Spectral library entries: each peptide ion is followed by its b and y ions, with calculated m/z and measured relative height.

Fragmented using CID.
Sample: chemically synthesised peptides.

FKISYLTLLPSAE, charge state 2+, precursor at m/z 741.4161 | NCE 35
• 219.0975: 0.02 y2
• 276.1707: 0.02 b2
• 306.1296: 0.01 y3
• 389.2547: 0.02 b3
• 403.1823: 0.60 y4
• 476.2867: 0.04 b4
• 483.7866: 0.01 b8^2
• 516.2664: 0.28 y5
• 540.3286: 0.02 b9^2
• 588.8550: 0.02 b10^2
• 629.3505: 0.07 y6
• 632.3710: 0.17 b11^2
• 639.3501: 0.15 b5
• 667.8896: 0.13 b12^2
• 730.3981: 0.09 y7
• 752.4341: 0.14 b6
• 843.4822: 0.07 y8
• 853.4818: 0.10 b7
• 966.5659: 0.32 b8
• 1006.5455: 0.04 y9
• 1079.6499: 1.00 b9
• 1093.5775: 0.03 y10
• 1176.7028: 0.02 b10
• 1206.6616: 0.04 y11
• 1263.7347: 0.07 b11
• 1334.7566: 0.01 y12

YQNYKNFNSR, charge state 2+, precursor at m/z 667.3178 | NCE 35
• 262.1510: 0.05 y2
• 292.1292: 0.46 b2
• 376.1939: 0.12 y3
• 383.2037: 0.02 y6^2
• 406.1721: 0.24 b3
• 464.7354: 0.04 y7^2
• 521.7569: 0.63 y8^2
• 523.2623: 0.31 y4
• 569.2354: 0.18 b4
• 580.2620: 0.02 b9^2
• 585.7861: 0.14 y9^2
• 637.3052: 1.00 y5
• 697.3304: 0.02 b5
• 765.4002: 0.68 y6
• 811.3734: 0.06 b6
• 928.4636: 0.40 y7
• 958.4418: 0.04 b7
• 1042.5065: 0.73 y8
• 1072.4846: 0.02 b8
• 1159.5167: 0.03 b9

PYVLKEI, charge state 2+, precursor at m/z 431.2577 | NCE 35
• 132.1019: 0.03 y1
• 261.1445: 0.54 y2
• 360.1918: 0.26 b3
• 365.7103: 0.29 b6^2
• 382.7313: 0.02 y6^2
• 389.2395: 0.14 y3
• 473.2758: 0.17 b4
• 502.3235: 0.31 y4
• 601.3920: 1.00 y5
• 730.4134: 0.09 b6
• 764.4553: 0.21 y6

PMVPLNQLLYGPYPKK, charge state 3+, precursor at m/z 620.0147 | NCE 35
• 229.1005: 0.16 b2
• 316.6920: 0.01 y5^2
• 328.1689: 0.15 b3
• 345.2027: 0.02 y6^2
• 372.2605: 0.04 y3
• 425.2217: 0.03 b4
• 426.7343: 0.04 y7^2
• 483.2764: 0.04 y8^2
• 535.3239: 0.02 y4
• 538.3058: 0.05 b5
• 539.8184: 0.03 y9^2
• 603.8477: 0.02 y10^2
• 632.3766: 0.08 y5
• 652.3487: 0.02 b6
• 660.8691: 0.03 y11^2
• 689.3981: 0.19 y6
• 717.4112: 0.02 y12^2
• 765.9376: 0.93 y13^2
• 780.4073: 0.12 b7
• 815.4718: 1.00 y14^2
• 852.4614: 0.30 y7
• 856.4656: 0.03 b15^2
• 880.9920: 0.26 y15^2
• 893.4913: 0.10 b8
• 965.5455: 0.12 y8
• 1006.5754: 0.08 b9
• 1078.6295: 0.02 y9
• 1169.6387: 0.01 b10
• 1226.6602: 0.01 b11

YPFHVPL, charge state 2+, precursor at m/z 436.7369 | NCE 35
• 132.1019: 0.01 y1
• 229.1547: 0.96 y2
• 233.1446: 0.07 y4^2
• 261.1234: 0.07 b2
• 322.6632: 0.02 b5^2
• 328.2231: 0.08 y3
• 355.2052: 0.42 y6^2
• 371.1896: 0.20 b6^2
• 408.1918: 0.08 b3
• 545.2507: 0.08 b4
• 612.3504: 0.16 y5
• 644.3191: 1.00 b5
• 709.4032: 0.16 y6
• 741.3719: 0.04 b6

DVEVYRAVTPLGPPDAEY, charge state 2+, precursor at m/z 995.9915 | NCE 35
• 691.2933: 0.14 y6
• 748.3148: 0.12 y7
• 762.3781: 0.06 b6
• 824.4225: 0.02 y15^2
• 833.4152: 0.04 b7
• 840.9332: 0.02 b16^2
• 861.3989: 0.02 y8
• 905.4545: 0.06 b17^2
• 932.4836: 0.60 b8
• 958.4517: 0.95 y9
• 1033.5312: 1.00 b9
• 1059.4993: 0.51 y10
• 1158.5677: 0.02 y11
• 1229.6049: 0.05 y12
• 1243.6681: 0.18 b11
• 1300.6896: 0.13 b12
• 1385.7059: 0.02 y13
• 1548.7693: 0.02 y14

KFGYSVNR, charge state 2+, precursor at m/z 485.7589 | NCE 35
• 175.1190: 0.02 y1
• 276.1707: 0.06 b2
• 289.1619: 0.01 y2
• 388.2303: 0.02 y3
• 421.7114: 0.01 y7^2
• 475.2623: 0.11 y4
• 496.2554: 0.02 b4
• 638.3256: 0.07 y5
• 682.3559: 0.01 b6
• 695.3471: 0.70 y6
• 796.3988: 0.02 b7
• 842.4155: 1.00 y7

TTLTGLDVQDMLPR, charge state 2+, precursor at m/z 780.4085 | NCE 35
• 272.1717: 0.48 y2
• 316.1867: 0.01 b3
• 385.2558: 0.37 y3
• 417.2344: 0.08 b4
• 474.2558: 0.04 b5
• 487.2422: 0.02 y8^2
• 516.2963: 0.11 y4
• 572.2950: 0.01 y10^2
• 587.3399: 0.11 b6
• 622.8188: 0.05 y11^2
• 631.3232: 0.31 y5
• 679.3608: 0.30 y12^2
• 702.3668: 1.00 b7
• 729.8847: 0.10 y13^2
• 759.3818: 0.40 y6
• 801.4352: 0.08 b8
• 858.4502: 0.42 y7
• 929.4938: 0.07 b9
• 973.4772: 0.61 y8
• 1044.5208: 0.09 b10
• 1086.5612: 0.19 y9
• 1143.5826: 0.36 y10
• 1175.5613: 0.21 b11
• 1244.6304: 0.20 y11
• 1288.6454: 0.52 b12
• 1357.7144: 0.02 y12
• 1385.6981: 0.03 b13

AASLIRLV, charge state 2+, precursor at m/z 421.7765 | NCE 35
• 143.0815: 0.21 b2
• 230.1135: 0.16 b3
• 231.1703: 0.16 y2
• 343.1976: 0.26 b4
• 350.7394: 0.47 y6^2
• 363.2371: 0.16 b7^2
• 386.2580: 0.05 y7^2
• 387.2714: 0.37 y3
• 456.2816: 0.21 b5
• 500.3555: 1.00 y4
• 612.3828: 0.21 b6
• 613.4396: 0.26 y5
• 700.4716: 0.95 y6
• 725.4669: 0.21 b7

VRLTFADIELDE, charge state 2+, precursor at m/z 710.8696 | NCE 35
• 263.0874: 0.10 y2
• 369.2609: 0.01 b3
• 376.1714: 0.06 y3
• 458.7662: 0.02 b8^2
• 470.3085: 0.04 b4
• 505.2140: 0.09 y4
• 523.2875: 0.11 b9^2
• 579.8295: 0.08 b10^2
• 617.3770: 0.06 b5
• 618.2981: 0.06 y5
• 637.3430: 1.00 b11^2
• 661.3353: 0.02 y11^2
• 688.4141: 0.12 b6
• 733.3250: 0.02 y6
• 803.4410: 0.11 b7
• 804.3622: 0.06 y7
• 916.5251: 0.33 b8
• 951.4305: 0.03 y8
• 1045.5676: 0.27 b9
• 1158.6517: 0.27 b10
• 1165.5623: 0.01 y10
• 1273.6787: 0.05 b11